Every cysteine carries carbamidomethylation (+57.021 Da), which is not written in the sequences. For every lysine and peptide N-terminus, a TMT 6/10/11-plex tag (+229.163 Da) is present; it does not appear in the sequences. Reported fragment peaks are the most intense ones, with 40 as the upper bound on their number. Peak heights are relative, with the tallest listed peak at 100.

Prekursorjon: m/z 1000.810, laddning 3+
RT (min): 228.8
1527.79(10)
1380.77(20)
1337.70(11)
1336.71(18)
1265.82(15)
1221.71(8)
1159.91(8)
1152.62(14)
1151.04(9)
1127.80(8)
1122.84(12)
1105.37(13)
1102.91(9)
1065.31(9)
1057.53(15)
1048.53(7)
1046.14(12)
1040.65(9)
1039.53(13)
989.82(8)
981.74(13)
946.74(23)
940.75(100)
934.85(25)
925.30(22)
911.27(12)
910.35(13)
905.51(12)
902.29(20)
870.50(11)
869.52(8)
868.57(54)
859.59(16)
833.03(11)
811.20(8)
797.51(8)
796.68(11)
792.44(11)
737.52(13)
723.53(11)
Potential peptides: {"ASFQELCGVDHFDIIENLTREDY": 0.99}
Modifications: only the fixed ones
Elemental formula: C129[13C]4H199N32[15N]O44S
Calculated monoisotopic mass: 2999.4174 Da
Explained intensity: 51%
Termini: one end was not made by the enzyme
Marked peaks: 910.35 -> y7+, 1039.53 -> y8+, 1152.62 -> y9+, 1265.82 -> y10+, 1380.77 -> y11+, 1527.79 -> y12+, 833.03 -> y13++, 1105.37 -> y18++, 792.44 -> b5+, 905.51 -> b6+, 1221.71 -> b9+, 1336.71 -> b10+, 737.52 -> b11++, 811.20 -> b12++, 868.57 -> b13++, 925.30 -> b14++, 981.74 -> b15++, 1046.14 -> b16++, 1159.91 -> b18++, 859.59 -> b13-H2O++ or b20+++, 1040.65 -> y8+ isotope, 1337.70 -> b10+ isotope

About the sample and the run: The sample was sourced from Rattus norvegicus. Rats were fed a choline-deficient L-amino acid-defined (CDAA) diet with cholesterol to induce NASH or a choline-supplemented (CSAA) control diet, and liver and plasma were profiled by TMT proteomics at 12 weeks to find fibrosis-predictive plasma biomarkers. Healthy and diseased animals were distributed equally across TMT plexes, and the results were integrated with liver RNA-Seq and histology. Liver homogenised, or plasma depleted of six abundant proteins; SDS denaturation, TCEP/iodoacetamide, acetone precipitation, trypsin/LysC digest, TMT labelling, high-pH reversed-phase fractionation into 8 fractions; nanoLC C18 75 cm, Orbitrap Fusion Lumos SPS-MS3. Conditions of this sample: strain: Han Wistar (RjHan:WI); time: 12 weeks on diet; diet: CDAA and CSAA animals mixed in one TMT plex. The digestion used trypsin. Recorded with CID fragmentation (instrument: Orbitrap Fusion Lumos). Low-resolution MS/MS; allow 0.5 m/z on fragment masses.